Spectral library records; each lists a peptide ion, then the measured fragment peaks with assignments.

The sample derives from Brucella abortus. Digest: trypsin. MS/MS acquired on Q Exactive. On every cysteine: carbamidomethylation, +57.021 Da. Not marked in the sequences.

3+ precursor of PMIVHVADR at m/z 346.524
120.081   10; 153.103   51
158.093   18 y1-NH3; 166.061   5
172.116   20; 175.120   100 y1
185.132   15; 201.106   26 a2
203.049   41; 209.128   39
217.138   65 internal MI-CO; 220.108   5
229.101   34 b2; 231.044   11
237.135   35 internal VH; 245.133   28 internal MI
273.120   11 y2-NH3; 275.663   5
288.203   14; 290.148   5 y2
299.159   82 y5(2+); 303.177   11
336.202   4 internal VHV; 342.186   42 b3
348.695   20 y6(2+); 350.219   10 internal IVH
361.184   75 y3; 393.226   9
410.250   4; 413.259   5 a4
416.264   21; 435.273   52
441.253   14 b4; 460.253   99 y4
470.754   10 y8(2+); 515.330   12
521.284   5; 597.311   77 y5
696.380   51 y6; 809.460   9 y7
Probability: 0.99